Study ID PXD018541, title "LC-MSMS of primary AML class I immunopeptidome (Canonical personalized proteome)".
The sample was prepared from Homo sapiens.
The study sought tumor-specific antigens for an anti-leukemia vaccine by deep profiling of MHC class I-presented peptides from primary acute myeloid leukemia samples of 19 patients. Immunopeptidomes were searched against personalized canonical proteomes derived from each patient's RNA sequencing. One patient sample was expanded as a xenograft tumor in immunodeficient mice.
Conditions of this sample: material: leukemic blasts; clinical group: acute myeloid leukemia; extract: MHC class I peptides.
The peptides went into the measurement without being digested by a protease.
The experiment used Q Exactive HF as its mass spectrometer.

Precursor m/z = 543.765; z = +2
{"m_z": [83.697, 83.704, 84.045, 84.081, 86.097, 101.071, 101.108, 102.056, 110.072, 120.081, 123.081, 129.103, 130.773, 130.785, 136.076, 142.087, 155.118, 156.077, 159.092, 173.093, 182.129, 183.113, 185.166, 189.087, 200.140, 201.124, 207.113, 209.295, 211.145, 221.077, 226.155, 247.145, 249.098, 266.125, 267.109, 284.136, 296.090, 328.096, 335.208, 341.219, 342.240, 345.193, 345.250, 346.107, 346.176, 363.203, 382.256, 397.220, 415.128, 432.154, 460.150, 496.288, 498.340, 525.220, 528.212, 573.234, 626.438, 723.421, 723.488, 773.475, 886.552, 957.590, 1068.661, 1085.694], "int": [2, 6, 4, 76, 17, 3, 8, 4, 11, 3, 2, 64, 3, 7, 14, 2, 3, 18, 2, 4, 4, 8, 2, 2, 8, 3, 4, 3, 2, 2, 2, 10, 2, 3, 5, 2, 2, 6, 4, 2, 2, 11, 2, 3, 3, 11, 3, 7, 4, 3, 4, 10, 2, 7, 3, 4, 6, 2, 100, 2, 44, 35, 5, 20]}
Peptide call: ESM(+15.99)NIVLQH - good, 90%
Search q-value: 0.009
From protein: GPN-loop GTPase 3 (GPN3, Q9UHW5)
Protein positions: 239-247
Observed mass: 1085.515 Da
Peak annotations: imm E-H2O = 84.045, imm L/I = 86.097, imm Q = 101.071, a1 = 102.056, imm H = 110.072, y1 = 156.077, a2 = 189.087, y2-H2O = 266.125, y2-NH3 = 267.109, y2 = 284.136, b3-H2O = 346.107, y3 = 397.220, b4-H2O = 460.150, y4 = 496.288, b5-H2O = 573.234, y6 = 723.421